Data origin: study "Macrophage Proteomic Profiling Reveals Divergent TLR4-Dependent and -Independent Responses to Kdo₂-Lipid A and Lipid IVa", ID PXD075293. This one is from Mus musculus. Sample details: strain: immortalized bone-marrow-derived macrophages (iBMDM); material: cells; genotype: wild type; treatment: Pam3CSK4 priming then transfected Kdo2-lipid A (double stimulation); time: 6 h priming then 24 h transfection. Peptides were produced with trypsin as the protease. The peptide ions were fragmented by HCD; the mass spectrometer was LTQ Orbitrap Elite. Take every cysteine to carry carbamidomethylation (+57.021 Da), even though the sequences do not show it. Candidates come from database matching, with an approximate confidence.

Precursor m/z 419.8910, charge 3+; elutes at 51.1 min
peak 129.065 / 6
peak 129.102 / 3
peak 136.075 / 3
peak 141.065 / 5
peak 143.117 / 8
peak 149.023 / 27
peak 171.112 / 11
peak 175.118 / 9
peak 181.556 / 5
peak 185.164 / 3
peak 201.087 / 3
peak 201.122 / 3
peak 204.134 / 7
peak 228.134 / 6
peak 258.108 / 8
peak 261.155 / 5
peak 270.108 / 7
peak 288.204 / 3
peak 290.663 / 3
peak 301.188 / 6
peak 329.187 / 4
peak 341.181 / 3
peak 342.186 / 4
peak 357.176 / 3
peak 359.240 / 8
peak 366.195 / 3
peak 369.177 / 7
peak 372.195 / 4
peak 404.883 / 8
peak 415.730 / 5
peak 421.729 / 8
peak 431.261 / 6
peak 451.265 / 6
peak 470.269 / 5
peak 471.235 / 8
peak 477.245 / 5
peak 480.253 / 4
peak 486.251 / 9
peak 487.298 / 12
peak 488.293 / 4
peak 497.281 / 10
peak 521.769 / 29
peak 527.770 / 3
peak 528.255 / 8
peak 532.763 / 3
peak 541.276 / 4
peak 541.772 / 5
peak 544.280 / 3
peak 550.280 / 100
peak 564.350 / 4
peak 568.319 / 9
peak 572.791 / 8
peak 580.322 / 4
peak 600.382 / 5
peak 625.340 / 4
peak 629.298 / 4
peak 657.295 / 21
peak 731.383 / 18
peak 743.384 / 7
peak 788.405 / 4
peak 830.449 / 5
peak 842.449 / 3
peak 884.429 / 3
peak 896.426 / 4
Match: IGAEVYHNLKN (prob. 75%)
Observed mass: 1256.651 Da
Peaks accounted for:
  136.075 imm Y
  143.117 a2+
  171.112 b2+
  261.155 y2+
  470.269 b5+
  544.280 y9++
  572.791 y10++
  625.340 y5+
  788.405 y6+
  884.429 b8+